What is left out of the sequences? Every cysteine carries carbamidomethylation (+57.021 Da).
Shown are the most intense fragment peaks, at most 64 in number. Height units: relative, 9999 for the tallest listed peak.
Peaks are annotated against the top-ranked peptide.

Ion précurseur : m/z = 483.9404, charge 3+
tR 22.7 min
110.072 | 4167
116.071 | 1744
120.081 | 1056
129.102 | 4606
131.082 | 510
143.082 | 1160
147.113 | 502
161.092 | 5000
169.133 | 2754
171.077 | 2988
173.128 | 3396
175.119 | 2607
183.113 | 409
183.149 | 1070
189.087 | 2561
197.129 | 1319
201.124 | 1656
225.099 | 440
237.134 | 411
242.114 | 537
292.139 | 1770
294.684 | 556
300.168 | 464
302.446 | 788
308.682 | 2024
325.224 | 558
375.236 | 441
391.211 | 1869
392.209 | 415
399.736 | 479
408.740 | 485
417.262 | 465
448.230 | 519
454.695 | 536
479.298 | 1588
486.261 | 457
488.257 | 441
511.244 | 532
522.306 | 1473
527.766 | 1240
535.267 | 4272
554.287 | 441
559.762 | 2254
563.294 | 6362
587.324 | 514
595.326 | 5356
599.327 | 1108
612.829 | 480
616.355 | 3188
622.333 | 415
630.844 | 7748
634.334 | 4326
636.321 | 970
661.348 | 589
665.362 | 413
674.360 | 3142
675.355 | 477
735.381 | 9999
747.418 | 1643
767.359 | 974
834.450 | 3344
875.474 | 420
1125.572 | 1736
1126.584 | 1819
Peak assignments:
175.119: y1 +R
448.230: y3 +IC
535.267: y4 +S
634.334: y5 +V
735.381: y6 +T
834.450: y7 +V
486.261: y8^2 +H
1125.572: y10 +PG
563.294: y10^2
612.829: y11^2 +V
325.224: b3 +KPV
479.298: b5 +PG
616.355: b6 +H
308.682: b6^2
408.740: b8^2 +VT
554.287: y10-H2O^2
599.327: b6-NH3
300.168: b6-NH3^2
399.736: b8-H2O^2
169.133: internal-PV-CO
173.128: internal-VT-CO
183.113: internal-VT-H2O
197.129: internal-PV
201.124: internal-VT
237.134: internal-HV
292.139: internal-PGH
391.211: internal-VPGH
110.072: Imm-H
1126.584: y10 13C
Call: KPVPGHVTVSICR (0.99)
PTMs: only the fixed ones
Calculated monoisotopic mass: 1448.7922 Da
Precursor mass error: +4.9 ppm
Matched intensity: 54%
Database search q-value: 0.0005
From protein: Alpha-2-macroglobulin (A2M, P01023)
Location: 258-270
Protein's organism: Homo sapiens

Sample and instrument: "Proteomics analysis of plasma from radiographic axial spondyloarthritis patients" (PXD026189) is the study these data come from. Sampled organism(s): Homo sapiens. Sample details: material: depleted plasma; treatment: adalimumab; clinical group: axial spondyloarthritis, non-responder. Proteins were proteolysed with trypsin. Run on Q Exactive HF.